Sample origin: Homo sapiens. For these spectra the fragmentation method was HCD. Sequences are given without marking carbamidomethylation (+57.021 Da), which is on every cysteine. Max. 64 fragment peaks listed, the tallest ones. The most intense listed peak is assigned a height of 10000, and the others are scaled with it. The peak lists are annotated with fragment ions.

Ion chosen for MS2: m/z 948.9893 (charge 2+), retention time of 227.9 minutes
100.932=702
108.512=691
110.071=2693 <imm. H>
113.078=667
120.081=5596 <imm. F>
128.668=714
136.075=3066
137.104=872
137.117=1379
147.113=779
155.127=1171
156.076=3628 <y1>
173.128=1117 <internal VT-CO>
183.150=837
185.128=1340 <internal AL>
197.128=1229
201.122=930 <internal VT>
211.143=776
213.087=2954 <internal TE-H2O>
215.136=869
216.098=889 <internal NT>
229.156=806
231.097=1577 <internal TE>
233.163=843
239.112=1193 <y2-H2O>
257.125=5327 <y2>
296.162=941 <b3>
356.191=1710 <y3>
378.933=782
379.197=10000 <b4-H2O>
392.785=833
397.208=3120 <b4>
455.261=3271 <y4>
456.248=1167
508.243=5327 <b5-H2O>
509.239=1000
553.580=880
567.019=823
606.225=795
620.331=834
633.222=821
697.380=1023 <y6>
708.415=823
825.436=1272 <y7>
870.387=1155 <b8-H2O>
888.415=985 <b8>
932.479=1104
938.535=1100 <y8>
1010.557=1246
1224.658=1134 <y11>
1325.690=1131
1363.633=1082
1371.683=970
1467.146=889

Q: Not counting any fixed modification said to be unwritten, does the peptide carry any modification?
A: Yes. What should be reported: cyclisation to pyroglutamate on the N-terminus.

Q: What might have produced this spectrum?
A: [Gln->pyro-Glu]-QALTEFNTAIQEIVVTH
Estimated confidence: very strong

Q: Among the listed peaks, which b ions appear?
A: b3, b4 and b8.